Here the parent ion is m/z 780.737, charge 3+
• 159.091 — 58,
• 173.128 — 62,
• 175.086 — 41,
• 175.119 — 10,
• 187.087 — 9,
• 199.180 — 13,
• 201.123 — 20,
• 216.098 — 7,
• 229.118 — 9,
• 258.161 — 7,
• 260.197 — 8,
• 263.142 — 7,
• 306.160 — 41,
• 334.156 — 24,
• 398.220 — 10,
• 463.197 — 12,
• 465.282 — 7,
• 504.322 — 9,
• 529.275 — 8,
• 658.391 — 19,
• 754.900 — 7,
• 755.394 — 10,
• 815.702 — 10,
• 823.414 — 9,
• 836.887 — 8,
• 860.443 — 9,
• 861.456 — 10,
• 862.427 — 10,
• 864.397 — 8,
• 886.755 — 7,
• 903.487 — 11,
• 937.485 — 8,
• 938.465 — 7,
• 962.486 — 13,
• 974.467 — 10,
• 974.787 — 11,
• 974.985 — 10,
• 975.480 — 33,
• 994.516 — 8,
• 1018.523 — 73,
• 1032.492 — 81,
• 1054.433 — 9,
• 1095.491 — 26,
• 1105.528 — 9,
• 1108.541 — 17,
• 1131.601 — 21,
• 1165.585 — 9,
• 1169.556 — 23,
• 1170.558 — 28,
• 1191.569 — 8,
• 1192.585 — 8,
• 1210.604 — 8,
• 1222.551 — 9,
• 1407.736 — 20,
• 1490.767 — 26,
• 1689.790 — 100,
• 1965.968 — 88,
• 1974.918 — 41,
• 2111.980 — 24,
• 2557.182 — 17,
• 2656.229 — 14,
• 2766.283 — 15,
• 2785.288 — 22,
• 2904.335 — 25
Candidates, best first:
* IITHPNFNGNTLDND[Carbamidomethyl]IMLIK - very weak
Peak assignments: 199.180 a2, 260.197 y2, 465.282 b4, 504.322 y4, 903.487 y7, 937.485 b8, 938.465 y16(2+), 994.516 b9, 1018.523 y8, 1032.492 b18-NH3(2+), 1105.528 y19-NH3(2+), 1108.541 b10, 1131.601 y9, 1191.569 b11-H2O, 1192.585 b11-NH3

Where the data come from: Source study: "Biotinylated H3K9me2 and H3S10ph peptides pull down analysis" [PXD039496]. The sample was obtained from Mus musculus. Mouse spermatogonial stem cells were differentiated in vitro for 48 h by co-culture with testicular somatic cells, and lysates were used for pull-down with biotinylated histone H3 peptides. Unmodified H3, H3K9me2 and H3S10ph peptide baits (three replicates each) were compared to identify modification-specific binding proteins. Experimental condition: strain: EGFP-SSC cell line; material: spermatogonial stem cell lysate; treatment: H3S10ph peptide bait; time: 48 h differentiation co-culture; extract: biotin-streptavidin peptide pull-down, on-bead digest. Enzymatic digestion was performed using trypsin. The mass spectrometer was Orbitrap Fusion Lumos. Fragments with a clear isotope pattern were recalculated as singly charged ions.